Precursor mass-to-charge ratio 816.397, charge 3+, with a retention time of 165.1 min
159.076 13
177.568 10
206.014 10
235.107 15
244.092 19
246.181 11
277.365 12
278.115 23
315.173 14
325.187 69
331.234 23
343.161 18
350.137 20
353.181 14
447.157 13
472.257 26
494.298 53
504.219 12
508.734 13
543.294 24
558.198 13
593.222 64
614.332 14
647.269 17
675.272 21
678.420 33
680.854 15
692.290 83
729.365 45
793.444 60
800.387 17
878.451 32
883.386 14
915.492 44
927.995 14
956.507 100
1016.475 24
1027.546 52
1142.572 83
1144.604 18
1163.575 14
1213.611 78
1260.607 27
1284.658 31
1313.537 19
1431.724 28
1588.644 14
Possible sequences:
1. DAYNEVPVQFAADAYDAIYAIK (weak)
2. DAYNEVPVQFAADAYDAIYALK (weak)
Leucine and isoleucine cannot be told apart here.
Observed mass: 2446.169 Da
Labelled peaks (top candidate): 159.076: a2, 235.107: internal-AY, 244.092: internal-NE, 278.115: internal-YN, 325.187: internal-PVQ, 331.234: y3, 343.161: internal-NEV, 350.137: b3, 447.157: b4-NH3, 472.257: internal-PVQF, 494.298: y4, 543.294: internal-PVQFA, 593.222: b5, 614.332: internal-PVQFAA, 675.272: b6-NH3, 678.420: y6, 692.290: b6, 793.444: y7, 878.451: y16 2+, 927.995: y17 2+, 956.507: y8, 1016.475: b9, 1027.546: y9, 1142.572: y10, 1213.611: y11, 1284.658: y12, 1431.724: y13

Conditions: Conditions of this sample: material: cell lysate; treatment: vehicle (DMSO); time: 4 h. Protease used: trypsin. These spectra were measured on Orbitrap Fusion.